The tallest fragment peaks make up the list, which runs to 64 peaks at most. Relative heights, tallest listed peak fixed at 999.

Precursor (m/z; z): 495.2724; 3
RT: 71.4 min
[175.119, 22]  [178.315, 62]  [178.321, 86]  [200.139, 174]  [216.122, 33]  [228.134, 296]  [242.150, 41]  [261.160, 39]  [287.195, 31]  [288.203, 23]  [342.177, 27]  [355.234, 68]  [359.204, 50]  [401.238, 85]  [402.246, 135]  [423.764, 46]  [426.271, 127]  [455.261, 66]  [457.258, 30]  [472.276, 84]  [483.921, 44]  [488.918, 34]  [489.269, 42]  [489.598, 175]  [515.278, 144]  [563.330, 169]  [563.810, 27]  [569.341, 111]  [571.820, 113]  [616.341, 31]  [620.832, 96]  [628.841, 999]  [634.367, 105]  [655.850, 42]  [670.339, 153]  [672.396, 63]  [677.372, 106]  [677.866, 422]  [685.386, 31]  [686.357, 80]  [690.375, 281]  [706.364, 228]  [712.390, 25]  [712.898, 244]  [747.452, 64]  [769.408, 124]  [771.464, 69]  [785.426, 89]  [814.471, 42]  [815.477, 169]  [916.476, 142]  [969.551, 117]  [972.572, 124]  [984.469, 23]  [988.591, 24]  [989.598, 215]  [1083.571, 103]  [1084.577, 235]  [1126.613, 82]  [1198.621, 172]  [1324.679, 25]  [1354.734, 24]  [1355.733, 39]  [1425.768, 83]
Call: NLNIPFVGPDNRK
Estimated probability: 99%
Close rivals: none close
Mods: none | Precursor mass error: +0.7 ppm | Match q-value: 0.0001 | Measured neutral mass: 1482.795 Da
Peak identities: 628.841 y11²⁺, 677.866 c12²⁺, 228.134 b2, 1084.577 c10, 489.598 parent-NH3³⁺, 200.139 a2, 1198.621 c11, 815.477 c7, 670.339 z6, 515.278 y9²⁺, 916.476 z8, 402.246 z3+H, 769.408 z7, 969.551 c9, 571.820 y10²⁺, 569.341 c5, 677.372 z12²⁺, 1083.571 c10-H, 620.832 z11²⁺, 785.426 y7, 401.238 z3, 1126.613 z10, 686.357 y6, 455.261 b4, 359.204 c3, 489.269 parent-H2O³⁺, 814.471 c7-H, 1355.733 c12 iso1, 287.195 z2, 685.386 y12²⁺, 457.258 y12³⁺, 563.810 z10²⁺, 342.177 b3, 1354.734 c12
Likely interfering peptide: AAVLAGAFIR (2+), giving 175.119 y1, 242.150 b3, 288.203 y2, 355.234 b4, 426.271 b5, 563.330 y5, 634.367 y6, 747.452 y7

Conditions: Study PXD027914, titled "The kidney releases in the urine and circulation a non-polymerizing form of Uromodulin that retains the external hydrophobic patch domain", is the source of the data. Sample details: organism: Homo sapiens; method: Orbitrap Fusion Lumos, trypsin digest, EThcD. Protein cleavage by trypsin. The fragmentation method was EThcD.